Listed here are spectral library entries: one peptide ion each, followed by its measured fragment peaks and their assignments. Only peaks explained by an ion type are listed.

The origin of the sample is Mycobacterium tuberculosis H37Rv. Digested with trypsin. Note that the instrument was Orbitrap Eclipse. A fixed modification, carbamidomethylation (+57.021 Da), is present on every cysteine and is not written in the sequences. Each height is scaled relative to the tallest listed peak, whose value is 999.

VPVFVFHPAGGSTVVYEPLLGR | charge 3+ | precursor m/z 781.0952
[110.071]=47 "H immonium"|[120.080]=55 "F immonium"|[136.075]=136 "Y immonium"|[169.133]=286 "a2"|[175.118]=68 "y1"|
[197.128]=286 "b2"|[232.140]=54 "y2"|[278.184]=141 "y5++"|[293.113]=57 "internal-YE"|[296.197]=80 "b3"|
[344.197]=96 "internal-PVF"|[384.204]=46 "internal-VFH"|[443.267]=114 "b4"|[531.274]=79 "internal-FVFH"|[538.338]=47 "y5-NH3"|
[555.363]=879 "y5"|[598.319]=47 "b12++"|[639.838]=380 "b13-H2O++"|[648.841]=135 "b13++"|[666.388]=45 "y6-H2O"|
[684.402]=369 "y6"|[698.376]=112 "b14++"|[727.396]=121 "internal-PVFVFH"|[758.410]=99 "y15++"|[826.460]=114 "b7"|
[847.469]=999 "y7"|[946.538]=658 "y8"|[1023.548]=164 "y19++"|[1024.049]=245 "y19++ 13C"|[1045.604]=148 "y9"|
[1073.082]=99 "y20++"|[1121.609]=54 "y21++"|[1146.658]=44 "y10"|[1278.663]=85 "b13-H2O"|[1279.674]=90 "b13-H2O 13C"|
[1296.675]=132 "b13"|[1347.730]=97 "y13"|[1395.740]=92 "b14"|[1515.824]=146 "y15"
Confidence: near certain, 99%

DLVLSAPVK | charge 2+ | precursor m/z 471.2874
[129.102]=147 "y1-H2O"|[130.086]=59 "y1-NH3"|[141.103]=73 "internal-AP-CO"|[147.113]=93 "y1"|[169.098]=73 "internal-AP"|
[169.133]=78 "internal-PV-CO"|[185.165]=123 "internal-LV-CO"|[197.129]=86 "internal-PV"|[201.124]=999 "a2"|[213.160]=42 "internal-LV"|
[229.119]=363 "b2"|[268.166]=49 "internal-APV"|[325.226]=45 "y3-H2O"|[328.189]=90 "b3"|[343.235]=479 "y3"|
[414.274]=131 "y4"|[501.310]=423 "y5"|[596.381]=43 "y6-H2O"|[614.392]=515 "y6"|[713.461]=400 "y7"
Confidence: near certain, 99%

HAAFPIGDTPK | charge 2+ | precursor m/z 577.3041
[110.071]=485 "H immonium"|[120.081]=246 "F immonium"|[129.102]=145 "y1-H2O"|[130.087]=68 "y1-NH3"|[147.113]=165 "y1"|
[181.108]=325 "a2"|[209.103]=735 "b2"|[226.155]=166 "y2-H2O"|[244.166]=999 "y2"|[262.130]=270 "b3-H2O"|
[280.141]=187 "b3"|[345.216]=103 "y3"|[383.194]=93 "internal-PIGD"|[399.217]=109 "a4"|[427.210]=245 "b4"|
[484.238]=78 "internal-PIGDT"|[517.264]=70 "y5"|[568.299]=157 "precursor-H2O++"|[709.389]=97 "y7-H2O"|[727.400]=533 "y7"|
[809.396]=91 "b8"|[874.467]=179 "y8"|[910.446]=67 "b9"|[945.506]=489 "y9"|[998.540]=77 "y10-H2O"|
[1016.547]=251 "y10"
Confidence: near certain, 99%